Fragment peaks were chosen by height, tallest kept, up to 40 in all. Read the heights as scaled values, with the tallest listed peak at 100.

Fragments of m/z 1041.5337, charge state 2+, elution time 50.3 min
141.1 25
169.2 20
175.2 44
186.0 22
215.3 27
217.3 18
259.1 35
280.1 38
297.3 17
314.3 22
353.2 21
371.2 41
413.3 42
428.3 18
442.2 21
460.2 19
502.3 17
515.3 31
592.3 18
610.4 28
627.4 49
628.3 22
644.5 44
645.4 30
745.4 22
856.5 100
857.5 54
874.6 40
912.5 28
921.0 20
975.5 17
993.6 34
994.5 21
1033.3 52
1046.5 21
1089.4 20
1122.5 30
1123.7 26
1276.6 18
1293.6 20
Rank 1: EIQK[Carbamidomethyl]AYGIEHPDEGVALR, probability 40%
What each peak is: 175.2 y1, 515.3 y5, 644.5 y6, 856.5 y8, 993.6 y9, 1122.5 y10, 371.2 b3, 627.4 b5, 975.5 y9-H2O, 353.2 b3-H2O, 610.4 b5-NH3, 215.3 a2, 628.3 b5+i, 857.5 y8+i, 994.5 y9+i, 1123.7 y10+i

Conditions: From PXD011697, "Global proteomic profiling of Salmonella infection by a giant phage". Source species: Salmonella phage SPN3US. Experimental condition: material: cells; medium: M9CA medium with glucose. The digestion used trypsin. Acquisition was done on Orbitrap Fusion Lumos. Fragment masses are of low resolution, good to about 0.5 m/z.